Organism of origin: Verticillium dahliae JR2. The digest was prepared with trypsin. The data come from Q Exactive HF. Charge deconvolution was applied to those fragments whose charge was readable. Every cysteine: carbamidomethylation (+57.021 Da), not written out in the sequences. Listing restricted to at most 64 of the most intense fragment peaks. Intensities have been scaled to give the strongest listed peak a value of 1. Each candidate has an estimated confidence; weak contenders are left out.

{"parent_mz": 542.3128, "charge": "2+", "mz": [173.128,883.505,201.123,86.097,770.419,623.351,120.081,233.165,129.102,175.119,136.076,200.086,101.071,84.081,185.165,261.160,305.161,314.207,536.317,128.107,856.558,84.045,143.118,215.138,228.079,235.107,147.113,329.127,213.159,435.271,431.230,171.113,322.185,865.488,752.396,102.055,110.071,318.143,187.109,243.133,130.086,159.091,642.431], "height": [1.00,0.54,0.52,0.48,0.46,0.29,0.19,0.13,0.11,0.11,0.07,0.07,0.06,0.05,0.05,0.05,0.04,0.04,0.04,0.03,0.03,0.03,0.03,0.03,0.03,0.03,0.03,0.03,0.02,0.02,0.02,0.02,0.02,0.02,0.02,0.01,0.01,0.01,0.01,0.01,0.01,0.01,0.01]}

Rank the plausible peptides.
TVIFSTIFR
P(correct): 99%
Lower-ranked matches: none close

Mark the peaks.
* 86.097 = imm L/I
* 120.081 = imm F
* 173.128 = a2
* 175.119 = y1
* 185.165 = int(VI-CO)
* 201.123 = b2
* 213.159 = int(VI)
* 215.138 = int(TI)
* 233.165 = int(IF-CO)
* 235.107 = int(FS)
* 261.160 = int(IF)
* 305.161 = y2-NH3
* 314.207 = b3
* 322.185 = y2
* 435.271 = y3
* 536.317 = y4
* 623.351 = y5
* 770.419 = y6
* 865.488 = y7-H2O
* 883.505 = y7